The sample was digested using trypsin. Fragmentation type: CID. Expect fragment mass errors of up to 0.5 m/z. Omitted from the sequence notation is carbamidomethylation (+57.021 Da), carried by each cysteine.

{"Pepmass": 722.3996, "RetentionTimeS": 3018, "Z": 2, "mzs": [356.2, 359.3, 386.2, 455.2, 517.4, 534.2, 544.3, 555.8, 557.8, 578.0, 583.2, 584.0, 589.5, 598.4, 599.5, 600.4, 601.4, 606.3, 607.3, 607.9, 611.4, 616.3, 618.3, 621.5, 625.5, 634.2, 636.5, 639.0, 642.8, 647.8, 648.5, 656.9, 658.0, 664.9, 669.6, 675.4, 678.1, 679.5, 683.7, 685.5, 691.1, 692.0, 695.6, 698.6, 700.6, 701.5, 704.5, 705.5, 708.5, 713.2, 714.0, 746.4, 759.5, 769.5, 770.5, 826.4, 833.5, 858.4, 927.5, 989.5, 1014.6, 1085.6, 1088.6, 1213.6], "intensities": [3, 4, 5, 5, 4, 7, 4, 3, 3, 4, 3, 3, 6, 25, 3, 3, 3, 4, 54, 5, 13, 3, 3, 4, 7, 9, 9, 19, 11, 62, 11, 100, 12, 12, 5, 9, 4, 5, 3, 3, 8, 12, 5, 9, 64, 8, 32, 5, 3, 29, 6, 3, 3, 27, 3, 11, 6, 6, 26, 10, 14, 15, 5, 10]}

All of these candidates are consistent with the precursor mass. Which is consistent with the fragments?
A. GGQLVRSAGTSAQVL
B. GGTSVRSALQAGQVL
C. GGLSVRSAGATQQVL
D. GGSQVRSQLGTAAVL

Option A, GGQLVRSAGTSAQVL. Matching b and y ions: 22 for A, 6 for B, 6 for C and 6 for D.

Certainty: 0.99
Fragment matches: 656.9 -> b14^2, 607.3 -> b13^2, 713.2 -> p-H2O^2, 769.5 -> b8, 927.5 -> b10, 1085.6 -> b12, 1014.6 -> b11, 611.4 -> b6, 826.4 -> b9, 989.5 -> y10, 1213.6 -> b13, 698.6 -> b7, 675.4 -> y7, 833.5 -> y9, 1088.6 -> y11, 455.2 -> b5, 517.4 -> y5, 359.3 -> y3, 746.4 -> y8, 618.3 -> y6, 356.2 -> b4, 770.5 -> b8 iso1